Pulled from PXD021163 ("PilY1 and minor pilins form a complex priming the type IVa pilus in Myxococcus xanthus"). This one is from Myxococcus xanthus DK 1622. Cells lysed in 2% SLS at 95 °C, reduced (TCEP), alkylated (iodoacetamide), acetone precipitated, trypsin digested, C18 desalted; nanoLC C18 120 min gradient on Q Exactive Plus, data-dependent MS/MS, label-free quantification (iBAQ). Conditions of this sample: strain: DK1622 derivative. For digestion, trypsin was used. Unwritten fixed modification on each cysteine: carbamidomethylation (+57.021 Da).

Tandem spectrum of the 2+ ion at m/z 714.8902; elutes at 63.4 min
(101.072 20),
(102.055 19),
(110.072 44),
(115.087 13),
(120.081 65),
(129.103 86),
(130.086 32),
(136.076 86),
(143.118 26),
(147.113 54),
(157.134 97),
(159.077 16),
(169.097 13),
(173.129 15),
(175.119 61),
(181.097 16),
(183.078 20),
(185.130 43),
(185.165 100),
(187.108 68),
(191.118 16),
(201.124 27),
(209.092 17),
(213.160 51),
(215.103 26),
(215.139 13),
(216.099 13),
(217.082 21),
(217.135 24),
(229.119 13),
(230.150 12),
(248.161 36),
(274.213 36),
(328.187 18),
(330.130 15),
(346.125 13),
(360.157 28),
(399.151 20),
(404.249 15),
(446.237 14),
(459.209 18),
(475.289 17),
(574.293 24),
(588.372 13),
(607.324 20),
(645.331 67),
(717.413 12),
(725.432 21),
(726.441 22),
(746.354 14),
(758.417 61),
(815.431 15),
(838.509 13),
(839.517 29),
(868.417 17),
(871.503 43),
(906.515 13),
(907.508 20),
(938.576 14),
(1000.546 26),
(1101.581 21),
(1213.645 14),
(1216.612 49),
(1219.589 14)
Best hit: LVN[Deamidated]TELLAQAAER [99%]
PTMs: deamidation on N3
Monoisotopic mass: 1427.7620 Da
Error: +2.7 ppm
Matched intensity: 32%
Bonds covered: 9 of 12
Taxon: Myxococcus xanthus
Observed mass: 1427.766 Da
Ions assigned:
175.119 → y1 +R
446.237 → y4 +AAE
574.293 → y5 +Q
645.331 → y6 +A
758.417 → y7 +L
871.503 → y8 +L
1000.546 → y9 +E
1101.581 → y10 +T
1216.612 → y11 +N[Deamidated]
213.160 → b2 +LV
328.187 → b3 +N[Deamidated]
185.165 → a2
346.125 → internal-N[Deamidated]TE
459.209 → internal-N[Deamidated]TEL
101.072 → immonium Q
102.055 → immonium E